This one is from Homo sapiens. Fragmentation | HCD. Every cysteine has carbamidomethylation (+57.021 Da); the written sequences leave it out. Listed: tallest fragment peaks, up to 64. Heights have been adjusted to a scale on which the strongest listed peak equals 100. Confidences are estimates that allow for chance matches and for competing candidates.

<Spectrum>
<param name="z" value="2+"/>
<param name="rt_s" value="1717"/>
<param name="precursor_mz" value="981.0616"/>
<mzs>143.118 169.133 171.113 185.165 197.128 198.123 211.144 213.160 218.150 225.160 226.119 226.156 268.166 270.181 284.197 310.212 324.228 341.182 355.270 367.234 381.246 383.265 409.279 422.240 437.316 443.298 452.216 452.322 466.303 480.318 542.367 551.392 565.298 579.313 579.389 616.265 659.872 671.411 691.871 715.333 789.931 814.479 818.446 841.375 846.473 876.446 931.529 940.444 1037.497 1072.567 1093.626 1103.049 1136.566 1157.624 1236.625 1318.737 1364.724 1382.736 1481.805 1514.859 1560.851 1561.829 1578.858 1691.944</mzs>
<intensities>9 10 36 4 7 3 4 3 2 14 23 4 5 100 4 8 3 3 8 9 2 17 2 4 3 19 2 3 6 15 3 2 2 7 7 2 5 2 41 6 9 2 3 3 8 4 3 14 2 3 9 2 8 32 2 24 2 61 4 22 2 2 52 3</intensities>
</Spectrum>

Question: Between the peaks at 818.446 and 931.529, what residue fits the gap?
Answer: Observed difference: 113.083. Matching residue: leucine or isoleucine (L/I). Residue mass: 113.084.

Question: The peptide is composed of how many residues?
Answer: A total of 18 residues.

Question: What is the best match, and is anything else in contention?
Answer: AVVLPVPQPEIM(ox)EVPKAK
Confidence in the match: 0.99
Runners-up: none found

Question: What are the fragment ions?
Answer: 218.150 y2, 443.298 y4, 542.367 y5, 671.411 y6, 818.446 y7, 931.529 y8, 1157.624 y10, 579.313 y10++, 1382.736 y12, 691.871 y12++, 1481.805 y13, 1578.858 y14, 789.931 y14++, 1691.944 y15, 846.473 y15++, 171.113 b2, 270.181 b3, 383.265 b4, 480.318 b5, 579.389 b6, 1093.626 y10-CH4SO, 1318.737 y12-CH4SO, 1364.724 y12-H2O, 659.872 y12-CH4SO++, 1514.859 y14-CH4SO, 1560.851 y14-H2O, 1561.829 y14-NH3, 814.479 y15-CH4SO++, 143.118 a2, 355.270 a4, 452.322 a5, 551.392 a6, 169.133 internal PV-CO, 185.165 internal VL-CO, 197.128 internal PV, 198.123 internal PQ-CO, 211.144 internal LP, 213.160 internal VL, 226.119 internal PQ, 226.156 internal PK, 310.212 internal VLP, 409.279 internal VVLP, 422.240 internal PVPQ, 452.216 internal PQPE, 565.298 internal PQPEI, 616.265 internal PEIM(ox)E, 715.333 internal PEIM(ox)EV

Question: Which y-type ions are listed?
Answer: y2, y4, y5, y6, y7, y8, y10, y12, y13, y14 and y15.